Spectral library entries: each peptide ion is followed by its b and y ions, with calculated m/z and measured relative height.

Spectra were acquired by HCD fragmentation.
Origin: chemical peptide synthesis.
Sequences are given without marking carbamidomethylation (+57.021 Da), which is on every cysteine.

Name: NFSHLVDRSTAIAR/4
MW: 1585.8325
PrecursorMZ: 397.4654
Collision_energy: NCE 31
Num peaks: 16
175.119 30 y1
180.124 3 y3++
246.156 81 y2
359.240 38 y3
387.733 20 y7++
413.570 38 y11+++
430.277 7 y4
442.581 54 y12+++
445.246 39 y8++
491.604 3 y13+++
494.780 61 y9++
531.325 2 y5
551.322 100 y10++
618.357 4 y6
619.852 13 y11++
663.368 8 y12++

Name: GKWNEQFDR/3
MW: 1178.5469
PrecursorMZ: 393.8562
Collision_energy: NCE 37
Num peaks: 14
175.119 100 y1
186.124 23 b2
219.111 2 y3++
243.627 1 b4++
283.140 3 y4++
290.146 58 y2
308.148 1 b5++
372.203 11 b3
437.214 61 y3
486.246 5 b4
565.273 9 y4
615.289 3 b5
694.315 2 y5
808.358 2 y6

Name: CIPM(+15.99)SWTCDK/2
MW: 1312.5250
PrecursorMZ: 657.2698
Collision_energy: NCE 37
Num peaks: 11
147.113 61 y1
262.140 29 y2
274.122 16 b2
422.170 38 y3
518.210 9 b4
520.712 51 y8++
523.218 73 y4
709.297 30 y5
796.329 100 y6
943.365 28 y7
1040.418 47 y8

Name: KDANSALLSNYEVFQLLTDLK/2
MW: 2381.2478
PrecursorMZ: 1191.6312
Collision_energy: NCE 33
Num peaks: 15
147.113 47 y1
244.129 40 b2
260.197 77 y2
476.271 84 y4
587.278 54 b6
589.356 62 y5
700.362 88 b7
702.440 48 y6
813.446 100 b8
900.479 30 b9
977.567 56 y8
1076.635 39 y9
1405.696 42 b13
1552.764 26 b14
1569.816 84 y13

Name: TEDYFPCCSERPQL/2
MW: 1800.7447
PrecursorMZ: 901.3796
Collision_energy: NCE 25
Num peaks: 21
231.098 5 b2
346.124 16 b3
357.213 5 y3
509.188 11 b4
513.314 3 y4
573.755 17 y9++
642.357 1 y5
647.289 10 y10++
656.256 10 b5
728.821 1 y11++
729.389 3 y6
753.309 1 b6
786.334 1 y12++
835.832 1 b13++
889.420 3 y7
1049.450 3 y8
1146.503 100 y9
1293.571 13 y10
1445.546 5 b11
1456.635 2 y11
1571.662 4 y12

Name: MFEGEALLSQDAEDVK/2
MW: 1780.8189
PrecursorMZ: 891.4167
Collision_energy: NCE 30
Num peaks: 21
147.113 15 y1
246.181 23 y2
279.116 47 b2
361.208 19 y3
408.159 19 b3
465.180 6 b4
490.251 13 y4
561.288 31 y5
594.223 7 b5
665.260 12 b6
676.315 23 y6
778.344 8 b7
804.373 13 y7
891.405 100 y8
978.460 1 b9
1004.490 67 y9
1117.573 34 y10
1188.611 31 y11
1317.653 4 y12
1374.675 21 y13
1503.717 9 y14

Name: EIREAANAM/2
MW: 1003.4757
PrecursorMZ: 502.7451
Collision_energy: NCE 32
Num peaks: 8
150.058 61 y1
221.095 26 y2
399.235 5 b3
428.220 7 b8++
599.315 15 b5
670.352 50 b6
784.395 100 b7
855.432 45 b8

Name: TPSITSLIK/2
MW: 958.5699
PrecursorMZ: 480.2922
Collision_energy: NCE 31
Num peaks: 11
147.113 22 y1
199.108 21 b2
260.197 8 y2
286.140 5 b3
399.224 5 b4
429.768 100 y8++
460.313 5 y4
561.361 25 y5
674.445 16 y6
761.477 55 y7
858.529 10 y8

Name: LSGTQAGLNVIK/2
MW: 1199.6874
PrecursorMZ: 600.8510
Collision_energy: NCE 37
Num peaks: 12
147.113 100 y1
201.123 77 b2
258.145 22 b3
260.197 66 y2
359.265 22 y3
473.308 27 y4
586.392 15 y5
643.414 75 y6
714.451 91 y7
842.509 20 y8
1000.579 30 y10
1087.611 24 y11

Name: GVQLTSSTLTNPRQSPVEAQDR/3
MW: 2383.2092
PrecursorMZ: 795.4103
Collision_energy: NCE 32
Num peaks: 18
157.097 40 b2
175.119 41 y1
285.156 99 b3
398.240 12 b4
489.242 16 y4
499.287 5 b5
641.829 26 y11++
698.850 14 y12++
749.374 26 y13++
805.916 19 y14++
814.405 8 y7
834.439 5 b16++
899.956 48 y16++
901.437 21 y8
943.472 89 y17++
993.996 100 y18++
1029.496 14 y9
1050.538 44 y19++